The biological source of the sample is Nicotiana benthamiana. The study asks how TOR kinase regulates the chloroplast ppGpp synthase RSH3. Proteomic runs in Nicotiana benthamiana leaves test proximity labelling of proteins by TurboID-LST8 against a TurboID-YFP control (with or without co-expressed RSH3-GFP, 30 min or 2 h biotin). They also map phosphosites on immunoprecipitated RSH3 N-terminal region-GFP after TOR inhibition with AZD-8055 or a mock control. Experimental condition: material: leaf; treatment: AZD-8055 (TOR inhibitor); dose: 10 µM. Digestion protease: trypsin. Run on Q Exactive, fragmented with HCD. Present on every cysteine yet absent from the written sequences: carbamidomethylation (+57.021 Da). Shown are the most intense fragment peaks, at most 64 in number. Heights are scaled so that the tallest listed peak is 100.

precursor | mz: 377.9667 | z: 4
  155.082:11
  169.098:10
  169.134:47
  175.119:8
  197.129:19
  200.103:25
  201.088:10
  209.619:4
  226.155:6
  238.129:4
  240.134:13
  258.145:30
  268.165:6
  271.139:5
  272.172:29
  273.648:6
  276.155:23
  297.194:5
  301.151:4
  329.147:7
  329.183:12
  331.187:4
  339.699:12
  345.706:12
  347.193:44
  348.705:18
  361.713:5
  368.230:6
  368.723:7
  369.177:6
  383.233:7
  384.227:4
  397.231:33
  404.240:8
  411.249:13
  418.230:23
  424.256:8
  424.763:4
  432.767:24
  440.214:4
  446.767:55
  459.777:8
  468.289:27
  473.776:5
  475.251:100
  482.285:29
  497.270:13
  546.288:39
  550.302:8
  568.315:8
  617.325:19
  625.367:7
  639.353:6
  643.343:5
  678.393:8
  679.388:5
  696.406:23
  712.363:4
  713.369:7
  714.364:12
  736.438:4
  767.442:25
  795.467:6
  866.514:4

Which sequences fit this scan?
KPAAEKAPVAAGAAEK
Confidence: 0.99

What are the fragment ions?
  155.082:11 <none>
  169.098:10 <internal PA>
  169.134:47 <internal PV-CO>
  175.119:8 <none>
  197.129:19 <internal PV>
  200.103:25 <internal AAG>
  201.088:10 <internal AE>
  209.619:4 <y4++>
  226.155:6 <b2>
  238.129:4 <y5++>
  240.134:13 <b5-H2O++>
  258.145:30 <y2-H2O>
  268.165:6 <internal APV>
  271.139:5 <internal AAGA>
  272.172:29 <none>
  273.648:6 <y6++>
  276.155:23 <y2>
  297.194:5 <b3>
  301.151:4 <none>
  329.147:7 <internal GAAE>
  329.183:12 <y3-H2O>
  331.187:4 <none>
  339.699:12 <b7-H2O++>
  345.706:12 <none>
  347.193:44 <y3>
  348.705:18 <b7++>
  361.713:5 <none>
  368.230:6 <b4>
  368.723:7 <none>
  369.177:6 <internal PAAE>
  383.233:7 <none>
  384.227:4 <none>
  397.231:33 <b8++>
  404.240:8 <none>
  411.249:13 <none>
  418.230:23 <y4>
  424.256:8 <none>
  424.763:4 <none>
  432.767:24 <none>
  440.214:4 <none>
  446.767:55 <b9++>
  459.777:8 <none>
  468.289:27 <none>
  473.776:5 <b10-NH3++>
  475.251:100 <y5>
  482.285:29 <b10++>
  497.270:13 <b5>
  546.288:39 <y6>
  550.302:8 <none>
  568.315:8 <none>
  617.325:19 <y7>
  625.367:7 <b6>
  639.353:6 <none>
  643.343:5 <none>
  678.393:8 <b7-H2O>
  679.388:5 <none>
  696.406:23 <b7>
  712.363:4 <none>
  713.369:7 <none>
  714.364:12 <none>
  736.438:4 <none>
  767.442:25 <none>
  795.467:6 <none>
  866.514:4 <none>

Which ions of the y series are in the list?
y2, y3, y4, y5, y6 and y7.

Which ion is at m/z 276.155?
m/z 276.155 is labelled y2, which refers to the last 2 residues (EK), charge 1+.

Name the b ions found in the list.
b2, b3, b4, b5, b6, b7, b8, b9 and b10.

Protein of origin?
Histone H2B (H2b, A2IBL2), residues 13 to 28.